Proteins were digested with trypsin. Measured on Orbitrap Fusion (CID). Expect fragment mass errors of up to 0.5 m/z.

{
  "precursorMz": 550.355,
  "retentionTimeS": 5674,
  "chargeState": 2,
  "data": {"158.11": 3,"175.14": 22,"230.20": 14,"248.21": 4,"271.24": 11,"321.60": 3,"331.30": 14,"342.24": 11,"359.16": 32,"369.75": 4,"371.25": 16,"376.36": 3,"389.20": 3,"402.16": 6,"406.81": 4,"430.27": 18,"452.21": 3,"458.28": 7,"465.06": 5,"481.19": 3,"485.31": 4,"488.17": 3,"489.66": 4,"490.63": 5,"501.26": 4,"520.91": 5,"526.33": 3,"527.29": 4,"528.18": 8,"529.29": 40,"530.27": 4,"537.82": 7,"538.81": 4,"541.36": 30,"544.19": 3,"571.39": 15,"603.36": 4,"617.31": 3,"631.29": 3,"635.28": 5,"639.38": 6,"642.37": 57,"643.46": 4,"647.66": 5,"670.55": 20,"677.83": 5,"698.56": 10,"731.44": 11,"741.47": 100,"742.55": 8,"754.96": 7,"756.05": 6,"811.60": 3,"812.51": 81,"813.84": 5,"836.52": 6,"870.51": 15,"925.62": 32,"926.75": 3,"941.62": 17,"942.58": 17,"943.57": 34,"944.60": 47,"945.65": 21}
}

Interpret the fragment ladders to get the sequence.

In neutral form, the 2+ precursor at m/z 550.355 has a mass of 1098.695 Da.

In the y series, reading runs from the C-terminus and begins at water plus a proton (19.018):
y1 175.14: +156.12 = R
y ion 458.28: +283.14 = possibly P + W
y ion 571.39: +113.11 = L/I
y ion 670.55: +99.16 = V
y ion 741.47: +70.92 = A
From the end of the y ladder to the whole peptide (MH+): 358.23 = E with the terminal +229.16

We read the b series from the N-terminus, starting from a proton (1.007):
b2 430.27: +429.26 = possibly A + E, or L/I + S, or T + V, after taking off the terminal +229.16
b3 529.29: +99.02 = V
b4 642.37: +113.08 = L/I
b6 812.51: +170.14 = possibly A + V, or G + L/I
b7 925.62: +113.11 = L/I
Gap from the last b ion to MH+ - H2O: 156.07 = R

The steps fix [TMT6plex]-EAVL[gap 170.14]LR, where a mass stands for residues that they leave open. Mass does not tell L from I, so L stands for either.

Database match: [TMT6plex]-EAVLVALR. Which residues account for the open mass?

170.14 Da is VA, whose residues add up to 170.106.
Total: 1098.696 Da calculated, 1098.695 Da from the precursor.

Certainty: confident
Matched peaks: {"741.47": "y7", "812.51": "b6", "642.37": "b4", "529.29": "b3", "359.16": "b1 or y3", "925.62": "b7", "541.36": "precursor-H2O++", "175.14": "y1", "670.55": "y6", "430.27": "b2", "371.25": "y7++", "571.39": "y5", "331.30": "a1", "271.24": "y2-NH3", "342.24": "y3-NH3", "742.55": "y7 M+1", "458.28": "y4", "402.16": "a2", "501.26": "a3", "643.46": "b4 M+1", "530.27": "b3 M+1", "926.75": "b7 M+1", "158.11": "y1-NH3"}